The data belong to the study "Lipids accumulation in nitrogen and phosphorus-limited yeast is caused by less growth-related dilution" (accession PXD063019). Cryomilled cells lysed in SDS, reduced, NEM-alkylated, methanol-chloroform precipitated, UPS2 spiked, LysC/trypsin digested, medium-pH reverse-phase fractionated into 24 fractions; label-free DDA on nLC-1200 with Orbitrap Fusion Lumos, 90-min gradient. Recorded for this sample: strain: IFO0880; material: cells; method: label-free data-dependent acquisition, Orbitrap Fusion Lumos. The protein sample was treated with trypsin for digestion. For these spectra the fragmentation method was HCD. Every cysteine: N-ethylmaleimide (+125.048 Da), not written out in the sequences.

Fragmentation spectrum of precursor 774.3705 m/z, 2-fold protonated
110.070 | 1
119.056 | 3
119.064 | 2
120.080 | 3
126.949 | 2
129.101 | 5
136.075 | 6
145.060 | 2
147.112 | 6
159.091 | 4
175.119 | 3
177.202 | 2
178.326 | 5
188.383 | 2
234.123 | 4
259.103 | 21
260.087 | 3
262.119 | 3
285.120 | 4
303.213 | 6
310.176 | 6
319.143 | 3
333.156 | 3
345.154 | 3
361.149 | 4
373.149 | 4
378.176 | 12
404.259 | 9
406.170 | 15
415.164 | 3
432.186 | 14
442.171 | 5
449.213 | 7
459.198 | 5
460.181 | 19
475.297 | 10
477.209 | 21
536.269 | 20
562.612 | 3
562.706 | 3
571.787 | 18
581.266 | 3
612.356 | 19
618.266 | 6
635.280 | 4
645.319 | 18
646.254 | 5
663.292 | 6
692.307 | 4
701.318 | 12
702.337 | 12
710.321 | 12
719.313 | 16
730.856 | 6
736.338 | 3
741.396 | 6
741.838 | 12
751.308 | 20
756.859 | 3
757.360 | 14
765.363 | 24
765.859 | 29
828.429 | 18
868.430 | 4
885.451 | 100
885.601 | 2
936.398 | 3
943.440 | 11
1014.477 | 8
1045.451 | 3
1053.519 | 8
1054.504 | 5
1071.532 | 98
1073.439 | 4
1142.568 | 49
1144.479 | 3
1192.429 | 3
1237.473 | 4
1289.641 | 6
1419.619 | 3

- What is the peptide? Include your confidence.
  SGNFAWGSEHATRK (firm, 99%)

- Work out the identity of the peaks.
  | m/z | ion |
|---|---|
| 885.451 | y8 |
| 1071.532 | y9 |
| 1142.568 | y10 |
| 765.859 | precursor-NH3²⁺ |
| 765.363 | precursor-H2O²⁺ |
| 477.209 | b5 |
| 259.103 | b3 |
| 536.269 | y9²⁺ |
| 460.181 | b5-NH3 |
| 612.356 | y5 |
| 828.429 | y7 |
| 571.787 | y10²⁺ |
| 645.319 | y11²⁺ |
| 406.170 | b4 |
| 702.337 | y12²⁺ |
| 378.176 | a4 |
| 701.318 | b13²⁺ |
| 475.297 | y4 |
| 404.259 | y3 |
| 1053.519 | y9-H2O |
| 449.213 | a5 |
| 147.112 | y1 |
| 1289.641 | y11 |
| 663.292 | b6 |
| 741.396 | y6 |
| 730.856 | y13²⁺ |
| 303.213 | y2 |
| 646.254 | b6-NH3 |
| 459.198 | b5-H2O |
| 129.101 | y1-H2O |
| 1054.504 | y9-NH3 |
| 234.123 | int(NF-CO) |
| 868.430 | y8-NH3 |
| 1073.439 | b10 |
| 159.091 | W immonium |
| 692.307 | b13-H2O²⁺ |
| 333.156 | int(NFA) |
| 1144.479 | b11 |
| 120.080 | F immonium |
| 1045.451 | a10 |
| 262.119 | int(NF) |
| 145.060 | b2 |
| 110.070 | H immonium |

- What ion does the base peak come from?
  The peak at m/z 885.451 is assigned to y8, which represents the last 8 residues (GSEHATRK), charge 1+.

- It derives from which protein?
  40S ribosomal protein S8 (RHTO0S_10e04632g, A0A061BDN5, Rhodotorula toruloides), residues 62 to 75; it is shared, with other genes numbering 2.